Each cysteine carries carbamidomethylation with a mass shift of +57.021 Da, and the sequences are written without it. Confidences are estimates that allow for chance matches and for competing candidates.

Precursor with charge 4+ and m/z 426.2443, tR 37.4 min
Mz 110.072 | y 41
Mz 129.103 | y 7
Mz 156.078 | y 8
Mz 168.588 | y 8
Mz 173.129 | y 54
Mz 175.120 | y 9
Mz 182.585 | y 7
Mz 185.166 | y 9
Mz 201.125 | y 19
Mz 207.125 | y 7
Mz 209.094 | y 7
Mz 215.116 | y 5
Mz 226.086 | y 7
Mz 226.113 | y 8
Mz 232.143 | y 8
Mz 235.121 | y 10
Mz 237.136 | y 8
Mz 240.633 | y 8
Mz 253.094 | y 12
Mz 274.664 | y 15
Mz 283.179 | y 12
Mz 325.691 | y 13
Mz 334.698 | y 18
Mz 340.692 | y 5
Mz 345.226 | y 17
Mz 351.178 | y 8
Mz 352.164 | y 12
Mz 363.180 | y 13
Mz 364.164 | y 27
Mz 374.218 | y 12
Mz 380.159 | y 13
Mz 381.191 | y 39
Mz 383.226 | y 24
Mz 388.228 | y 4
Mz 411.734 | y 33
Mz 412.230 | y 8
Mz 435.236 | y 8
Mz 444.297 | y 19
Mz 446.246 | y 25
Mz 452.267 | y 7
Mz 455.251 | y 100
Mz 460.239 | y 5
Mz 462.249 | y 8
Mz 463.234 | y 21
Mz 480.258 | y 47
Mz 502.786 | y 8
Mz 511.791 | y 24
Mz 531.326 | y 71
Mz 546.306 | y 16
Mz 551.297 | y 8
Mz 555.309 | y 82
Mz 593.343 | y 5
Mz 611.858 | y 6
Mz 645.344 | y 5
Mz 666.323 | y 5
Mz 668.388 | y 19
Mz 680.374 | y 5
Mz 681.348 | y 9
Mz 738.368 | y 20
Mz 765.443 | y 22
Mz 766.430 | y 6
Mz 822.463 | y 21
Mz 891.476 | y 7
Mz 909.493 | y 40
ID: KDHVISLSGPHSVIGR
ID confidence: firm, 99%
Next best: n/a
Chemical formula: C74H124N24O22 | Bond coverage: 13 of 15 | From protein: Superoxide dismutase [Cu-Zn] (SOD1, A0A6J0TTK4) | Position in protein: 110-125 | Protein's organism: Pogona vitticeps | Measured neutral mass: 1700.948 Da
Assignments:
Mz 110.072 | y 41 | ann Imm-H
Mz 129.103 | y 7 | ann unknown
Mz 156.078 | y 8 | ann unknown
Mz 168.588 | y 8 | ann unknown
Mz 173.129 | y 54 | ann internal IS-28
Mz 175.120 | y 9 | ann y_1
Mz 182.585 | y 7 | ann b_3-17^2
Mz 185.166 | y 9 | ann unknown
Mz 201.125 | y 19 | ann internal IS
Mz 207.125 | y 7 | ann internal PH-28
Mz 209.094 | y 7 | ann unknown
Mz 215.116 | y 5 | ann y_2-17
Mz 226.086 | y 7 | ann unknown
Mz 226.113 | y 8 | ann unknown
Mz 232.143 | y 8 | ann y_2
Mz 235.121 | y 10 | ann internal PH
Mz 237.136 | y 8 | ann internal HV
Mz 240.633 | y 8 | ann b_4^2
Mz 253.094 | y 12 | ann internal DH
Mz 274.664 | y 15 | ann unknown
Mz 283.179 | y 12 | ann unknown
Mz 325.691 | y 13 | ann y_6-18^2
Mz 334.698 | y 18 | ann y_6^2
Mz 340.692 | y 5 | ann b_6^2
Mz 345.226 | y 17 | ann y_3
Mz 351.178 | y 8 | ann unknown
Mz 352.164 | y 12 | ann internal DHV
Mz 363.180 | y 13 | ann b_3-18
Mz 364.164 | y 27 | ann b_3-17
Mz 374.218 | y 12 | ann y_7-18^2
Mz 380.159 | y 13 | ann unknown
Mz 381.191 | y 39 | ann b_3
Mz 383.226 | y 24 | ann y_7^2
Mz 388.228 | y 4 | ann b_7-18^2
Mz 411.734 | y 33 | ann y_8^2
Mz 412.230 | y 8 | ann unknown
Mz 435.236 | y 8 | ann unknown
Mz 444.297 | y 19 | ann y_4
Mz 446.246 | y 25 | ann y_9-18^2
Mz 452.267 | y 7 | ann a_4
Mz 455.251 | y 100 | ann y_9^2
Mz 460.239 | y 5 | ann unknown
Mz 462.249 | y 8 | ann b_4-18
Mz 463.234 | y 21 | ann b_4-17
Mz 480.258 | y 47 | ann b_4
Mz 502.786 | y 8 | ann y_10-18^2
Mz 511.791 | y 24 | ann y_10^2
Mz 531.326 | y 71 | ann y_5
Mz 546.306 | y 16 | ann y_11-18^2
Mz 551.297 | y 8 | ann unknown
Mz 555.309 | y 82 | ann y_11^2
Mz 593.343 | y 5 | ann b_5
Mz 611.858 | y 6 | ann y_12^2
Mz 645.344 | y 5 | ann unknown
Mz 666.323 | y 5 | ann unknown
Mz 668.388 | y 19 | ann y_6
Mz 680.374 | y 5 | ann b_6
Mz 681.348 | y 9 | ann unknown
Mz 738.368 | y 20 | ann unknown
Mz 765.443 | y 22 | ann y_7
Mz 766.430 | y 6 | ann unknown
Mz 822.463 | y 21 | ann y_8
Mz 891.476 | y 7 | ann y_9-18
Mz 909.493 | y 40 | ann y_9

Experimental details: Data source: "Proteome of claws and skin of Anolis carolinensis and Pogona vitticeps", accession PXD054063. Species in the dataset: Anolis carolinensis and Pogona vitticeps. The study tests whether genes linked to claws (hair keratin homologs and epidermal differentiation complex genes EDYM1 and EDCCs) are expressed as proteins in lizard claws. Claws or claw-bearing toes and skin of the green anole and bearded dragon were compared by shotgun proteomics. Experimental condition: material: back skin. Proteins were subjected to digestion with trypsin. Note that the data were acquired on Orbitrap Exploris 480 with HCD fragmentation.